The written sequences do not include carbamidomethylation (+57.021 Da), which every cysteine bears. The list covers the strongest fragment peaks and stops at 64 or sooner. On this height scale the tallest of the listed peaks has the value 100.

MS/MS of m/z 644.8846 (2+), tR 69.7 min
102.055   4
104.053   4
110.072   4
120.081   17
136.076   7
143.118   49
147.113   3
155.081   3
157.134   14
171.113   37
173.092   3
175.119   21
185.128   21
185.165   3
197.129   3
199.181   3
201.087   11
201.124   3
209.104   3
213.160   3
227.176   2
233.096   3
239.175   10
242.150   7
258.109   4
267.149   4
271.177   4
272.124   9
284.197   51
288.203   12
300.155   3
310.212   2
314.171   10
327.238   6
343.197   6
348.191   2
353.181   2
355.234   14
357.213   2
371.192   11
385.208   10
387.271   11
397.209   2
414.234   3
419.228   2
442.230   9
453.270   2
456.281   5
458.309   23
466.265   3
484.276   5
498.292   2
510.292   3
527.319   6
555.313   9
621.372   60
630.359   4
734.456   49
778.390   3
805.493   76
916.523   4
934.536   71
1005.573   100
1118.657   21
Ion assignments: y1 +R = 175.119, y2 +L = 288.203, y3 +V = 387.271, y4 +A = 458.309, y5 +Y = 621.372, y6 +I = 734.456, y7 +A = 805.493, y8 +E = 934.536, y9 +A = 1005.573, y10 +I = 1118.657, b2 +GI = 171.113, b3 +I = 284.197, b4 +A = 355.234, b5 +E = 484.276, b6 +A = 555.313, y2-17 = 271.177, y8-18 = 916.523, b5-18 = 466.265, a2 = 143.118, a4 = 327.238, a5 = 456.281, a6 = 527.319, internal-IA-28 = 157.134, internal-AE-28 = 173.092, internal-IA = 185.128, internal-VL-28 = 185.165, internal-II-28 = 199.181, internal-AE = 201.087, internal-VL = 213.160, internal-II = 227.176, internal-AEA = 272.124, internal-IAE = 314.171, internal-AIY = 348.191, internal-IAEA = 385.208, internal-AIYA = 419.228, imm E = 102.055, imm Y = 136.076
What it could be:
#1 GIIAEAIYAVLR (confidence 0.99)
Modified residues: none | Formula: C60H101N15O16 | Theoretical neutral mass: 1287.7551 Da | Error: -0.3 ppm | Matched intensity: 86% | From protein: RsmB/NOP family class I SAM-dependent RNA methyltransferase (sun1, Q0K7A5)

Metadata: In terms of species, the sample is from Cupriavidus necator H16. The digest was prepared with trypsin. MS2 spectra: HCD, acquired on Q Exactive HF.